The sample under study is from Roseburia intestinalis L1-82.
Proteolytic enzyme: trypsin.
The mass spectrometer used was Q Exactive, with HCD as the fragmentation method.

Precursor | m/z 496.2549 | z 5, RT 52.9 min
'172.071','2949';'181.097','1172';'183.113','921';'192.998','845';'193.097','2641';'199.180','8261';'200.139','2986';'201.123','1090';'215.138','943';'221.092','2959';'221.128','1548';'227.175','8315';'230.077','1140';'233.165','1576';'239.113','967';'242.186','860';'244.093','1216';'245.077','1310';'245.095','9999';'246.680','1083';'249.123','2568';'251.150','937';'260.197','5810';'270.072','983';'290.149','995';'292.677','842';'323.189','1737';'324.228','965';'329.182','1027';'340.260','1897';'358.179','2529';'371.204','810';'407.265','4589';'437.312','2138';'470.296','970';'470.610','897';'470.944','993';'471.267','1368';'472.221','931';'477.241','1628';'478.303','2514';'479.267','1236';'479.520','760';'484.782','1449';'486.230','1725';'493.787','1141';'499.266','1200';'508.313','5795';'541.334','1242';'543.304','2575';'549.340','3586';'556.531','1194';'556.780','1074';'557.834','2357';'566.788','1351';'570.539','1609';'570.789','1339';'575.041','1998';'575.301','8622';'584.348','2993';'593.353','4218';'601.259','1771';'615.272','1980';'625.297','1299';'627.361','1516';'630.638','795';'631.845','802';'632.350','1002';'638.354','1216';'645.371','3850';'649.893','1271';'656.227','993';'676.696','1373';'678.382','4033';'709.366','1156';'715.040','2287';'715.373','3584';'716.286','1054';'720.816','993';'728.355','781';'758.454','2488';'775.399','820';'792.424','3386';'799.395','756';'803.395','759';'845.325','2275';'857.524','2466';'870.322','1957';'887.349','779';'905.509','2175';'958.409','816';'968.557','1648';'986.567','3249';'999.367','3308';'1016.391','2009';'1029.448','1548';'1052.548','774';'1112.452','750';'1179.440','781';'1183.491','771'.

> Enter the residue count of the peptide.
Its length is 21 residues.

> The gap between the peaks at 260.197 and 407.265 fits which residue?
The step is 147.068; phenylalanine (F) has residue mass 147.068 and matches it.

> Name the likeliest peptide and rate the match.
YGNDDDRVDEIAKEVLHTFIK (99%)

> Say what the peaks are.
260.197 y2 | 407.265 y3 | 508.313 y4 | 645.371 y5 | 323.189 y5++ | 758.454 y6 | 857.524 y7 | 986.567 y8 | 493.787 y8++ | 557.834 y9++ | 593.353 y10++ | 649.893 y11++ | 638.354 y16+++ | 676.696 y17+++ | 715.040 y18+++ | 221.092 b2 | 242.186 y2-H2O | 627.361 y5-H2O | 968.557 y8-H2O | 484.782 y8-H2O++ | 584.348 y10-H2O++ | 193.097 a2 | 329.182 int AKE | 371.204 int DRV | 470.296 int KEVL | 486.230 int DDRV | 499.266 int LHTF | 715.373 y18+++ 13C
Likely interfering peptide: ILIPM(+15.99)INEAAFIK/3 at m/z 496.96, with 227.175 b2 | 340.260 b3 | 437.312 b4 | 478.303 y4 | 549.340 y5 | 678.382 y6 | 792.424 y7 | 905.509 y8 | 1052.548 y9